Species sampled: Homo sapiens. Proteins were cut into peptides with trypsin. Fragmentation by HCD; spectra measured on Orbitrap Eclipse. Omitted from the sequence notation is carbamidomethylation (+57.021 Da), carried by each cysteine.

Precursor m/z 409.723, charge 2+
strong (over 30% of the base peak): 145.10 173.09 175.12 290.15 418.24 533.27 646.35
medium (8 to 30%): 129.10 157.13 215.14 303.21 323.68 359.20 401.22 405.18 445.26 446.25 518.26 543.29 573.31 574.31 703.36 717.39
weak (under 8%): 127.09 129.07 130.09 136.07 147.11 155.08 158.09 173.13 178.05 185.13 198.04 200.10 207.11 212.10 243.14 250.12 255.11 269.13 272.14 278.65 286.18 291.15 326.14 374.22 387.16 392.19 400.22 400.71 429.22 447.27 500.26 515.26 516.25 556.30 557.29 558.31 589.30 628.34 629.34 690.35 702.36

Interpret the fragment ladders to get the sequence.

The neutral mass is 817.431 Da for the 2+ precursor at m/z 409.723.

Reading the y ions from the C-terminus, with water plus a proton (19.018) as the start:
y1 147.11: +128.09 = K
y2 303.21: +156.10 = R
y3 418.24: +115.03 = D
y4 533.27: +115.03 = D
y5 646.35: +113.08 = L/I
y6 717.39: +71.04 = A
Last y ion to whole peptide (MH+): 101.05 = T

Beginning at a proton (1.007), read the b ions from the N-terminus:
b2 173.09: +172.08 = perhaps A + T (order unknown)
b3 286.18: +113.09 = L/I

Matched to TALDDRK, 817.429 Da calc. Caveat: nothing in these steps tells L from I.

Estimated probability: 99%
Fragment ions: 147.11 [y1]; 303.21 [y2]; 418.24 [y3]; 533.27 [y4]; 646.35 [y5]; 323.68 [y5++]; 717.39 [y6]; 359.20 [y6++]; 173.09 [b2]; 286.18 [b3]; 129.10 [y1-H2O]; 130.09 [y1-NH3]; 515.26 [y4-H2O]; 628.34 [y5-H2O]; 629.34 [y5-NH3]; 155.08 [b2-H2O]; 145.10 [a2]; 400.71 [precursor-H2O++]; 401.22 [precursor-NH3++]; 157.13 [int. AL-CO]; 185.13 [int. AL]; 272.14 [int. DR]; 387.16 [int. DDR]